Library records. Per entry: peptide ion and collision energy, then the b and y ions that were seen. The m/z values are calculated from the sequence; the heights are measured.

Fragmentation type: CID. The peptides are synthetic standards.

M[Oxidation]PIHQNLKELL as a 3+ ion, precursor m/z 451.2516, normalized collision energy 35
> (132.10 155) (y1)
> (245.10 118) (b2)
> (245.19 118) (y2)
> (248.12 18) (b4²⁺)
> (308.21 10) (y5²⁺)
> (312.15 129) (b5²⁺)
> (358.18 82) (b3)
> (369.17 162) (b6²⁺)
> (374.23 72) (y3)
> (425.72 147) (b7²⁺)
> (429.26 368) (y7²⁺)
> (489.76 60) (b8²⁺)
> (495.24 306) (b4)
> (497.79 312) (y8²⁺)
> (502.32 365) (y4)
> (554.28 441) (b9²⁺)
> (554.33 441) (y9²⁺)
> (602.86 999) (y10²⁺)
> (610.83 753) (b10²⁺)
> (615.41 161) (y5)
> (623.30 24) (b5)
> (729.45 107) (y6)
> (737.34 34) (b6)
> (850.42 83) (b7)
> (857.51 14) (y7)
> (978.52 3) (b8)
> (994.57 5) (y8)

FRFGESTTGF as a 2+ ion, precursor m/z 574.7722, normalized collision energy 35
> (166.09 170) (y1)
> (223.11 512) (y2)
> (304.18 339) (b2)
> (319.16 6) (b5²⁺)
> (324.16 431) (y3)
> (413.20 55) (b7²⁺)
> (425.20 105) (y4)
> (451.25 136) (b3)
> (463.72 94) (b8²⁺)
> (492.23 739) (b9²⁺)
> (501.24 134) (y9²⁺)
> (508.27 136) (b4)
> (512.24 173) (y5)
> (637.31 433) (b5)
> (641.28 64) (y6)
> (698.30 87) (y7)
> (724.34 265) (b6)
> (825.39 999) (b7)
> (845.37 586) (y8)
> (926.44 997) (b8)
> (983.46 521) (b9)
> (1001.47 37) (y9)

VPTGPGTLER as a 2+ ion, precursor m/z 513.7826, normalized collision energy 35
> (175.12 18) (y1)
> (197.13 35) (b2)
> (288.16 1) (y5²⁺)
> (298.18 25) (b3)
> (304.16 9) (y2)
> (336.69 112) (y6²⁺)
> (355.20 34) (b4)
> (365.20 14) (y7²⁺)
> (415.72 57) (y8²⁺)
> (417.25 16) (y3)
> (452.25 3) (b5)
> (464.25 999) (y9²⁺)
> (509.27 1) (b6)
> (518.29 9) (y4)
> (575.31 18) (y5)
> (610.32 2) (b7)
> (672.37 144) (y6)
> (723.40 5) (b8)
> (729.39 167) (y7)
> (830.44 227) (y8)
> (852.45 30) (b9)
> (927.49 30) (y9)

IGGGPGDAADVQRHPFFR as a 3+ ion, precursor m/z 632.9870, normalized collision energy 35
> (228.13 18) (b3)
> (235.13 5) (y3²⁺)
> (283.66 3) (y4²⁺)
> (285.16 26) (b4)
> (322.19 3) (y2)
> (352.19 3) (y5²⁺)
> (382.21 6) (b5)
> (430.24 7) (y6²⁺)
> (439.23 8) (b6)
> (469.26 10) (y3)
> (494.27 14) (y7²⁺)
> (543.80 168) (y8²⁺)
> (554.26 30) (b7)
> (566.31 49) (y4)
> (601.31 63) (y9²⁺)
> (625.29 22) (b8)
> (636.83 9) (y10²⁺)
> (666.33 28) (b14²⁺)
> (672.35 208) (y11²⁺)
> (696.33 6) (b9)
> (703.37 9) (y5)
> (714.85 6) (b15²⁺)
> (729.87 78) (y12²⁺)
> (758.38 92) (y13²⁺)
> (788.39 7) (b16²⁺)
> (806.90 537) (y14²⁺)
> (811.36 31) (b10)
> (835.41 121) (y15²⁺)
> (859.47 4) (y6)
> (863.92 531) (y16²⁺)
> (892.43 999) (y17²⁺)
> (910.43 5) (b11)
> (987.53 2) (y7)
> (1038.49 1) (b12)
> (1086.60 7) (y8)
> (1194.59 1) (b13)
> (1331.65 1) (b14)

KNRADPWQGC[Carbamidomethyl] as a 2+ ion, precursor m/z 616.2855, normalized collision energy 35
> (179.05 19) (y1)
> (236.07 32) (y2)
> (243.15 4) (b2)
> (293.16 2) (b5²⁺)
> (364.13 60) (y3)
> (399.25 22) (b3)
> (434.72 16) (b7²⁺)
> (470.28 37) (b4)
> (495.22 5) (y8²⁺)
> (498.75 218) (b8²⁺)
> (527.26 71) (b9²⁺)
> (550.21 35) (y4)
> (552.24 11) (y9²⁺)
> (585.31 999) (b5)
> (647.26 691) (y5)
> (682.36 17) (b6)
> (762.29 25) (y6)
> (833.32 12) (y7)
> (868.44 100) (b7)
> (989.43 20) (y8)
> (996.50 67) (b8)
> (1053.52 37) (b9)
> (1103.47 53) (y9)

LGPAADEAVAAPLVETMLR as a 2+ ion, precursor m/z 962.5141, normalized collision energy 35
> (268.17 3) (b3)
> (288.20 4) (y2)
> (339.20 15) (b4)
> (410.24 36) (b5)
> (419.24 18) (y3)
> (515.29 14) (y9²⁺)
> (520.29 107) (y4)
> (525.27 67) (b6)
> (600.34 6) (y11²⁺)
> (635.86 15) (y12²⁺)
> (649.33 111) (y5)
> (654.31 80) (b7)
> (700.38 11) (y13²⁺)
> (725.35 167) (b8)
> (748.40 75) (y6)
> (793.42 20) (y15²⁺)
> (824.41 432) (b9)
> (861.49 83) (y7)
> (877.46 227) (y17²⁺)
> (895.45 446) (b10)
> (905.97 58) (y18²⁺)
> (958.54 38) (y8)
> (966.49 6) (b11)
> (1029.58 786) (y9)
> (1063.54 16) (b12)
> (1100.61 999) (y10)
> (1176.63 20) (b13)
> (1199.68 363) (y11)
> (1270.72 192) (y12)
> (1275.69 60) (b14)
> (1399.76 91) (y13)
> (1404.74 23) (b15)
> (1505.78 8) (b16)
> (1514.79 97) (y14)
> (1585.83 27) (y15)
> (1636.83 8) (b17)
> (1656.86 2) (y16)
> (1749.91 18) (b18)
> (1753.92 1) (y17)

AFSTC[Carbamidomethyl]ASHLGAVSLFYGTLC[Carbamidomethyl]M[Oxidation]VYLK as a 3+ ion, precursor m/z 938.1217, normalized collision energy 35
> (306.14 5) (b3)
> (335.19 9) (y5²⁺)
> (407.19 35) (b4)
> (415.20 12) (y6²⁺)
> (423.26 229) (y3)
> (471.74 37) (y7²⁺)
> (488.22 39) (b9²⁺)
> (516.73 60) (b10²⁺)
> (522.27 102) (y8²⁺)
> (522.33 102) (y4)
> (550.78 25) (y9²⁺)
> (552.25 31) (b11²⁺)
> (567.22 35) (b5)
> (601.78 143) (b12²⁺)
> (632.31 119) (y10²⁺)
> (638.26 40) (b6)
> (645.30 102) (b13²⁺)
> (669.36 166) (y5)
> (705.84 170) (y11²⁺)
> (762.39 135) (y12²⁺)
> (775.38 286) (b15²⁺)
> (805.90 118) (y13²⁺)
> (829.39 999) (y6)
> (855.44 149) (y14²⁺)
> (856.91 634) (b16²⁺)
> (862.35 196) (b8)
> (885.42 252) (b17²⁺)
> (919.46 214) (y16²⁺)
> (942.48 8) (y7)
> (975.44 73) (b9)
> (1032.46 65) (b10)
> (1043.53 275) (y8)
> (1044.54 182) (y18²⁺)
> (1072.50 138) (b20²⁺)
> (1088.05 89) (y19²⁺)
> (1100.55 689) (y9)
> (1103.49 126) (b11)
> (1123.57 80) (y20²⁺)
> (1146.02 298) (b21²⁺)
> (1195.55 833) (b22²⁺)
> (1202.56 234) (b12)
> (1203.59 96) (y21²⁺)
> (1254.11 57) (y22²⁺)
> (1263.61 293) (y10)
> (1289.59 77) (b13)
> (1297.63 71) (y23²⁺)
> (1333.63 386) (b24²⁺)
> (1402.68 71) (b14)
> (1410.68 117) (y11)
> (1523.76 36) (y12)
> (1549.75 91) (b15)
> (1712.81 21) (b16)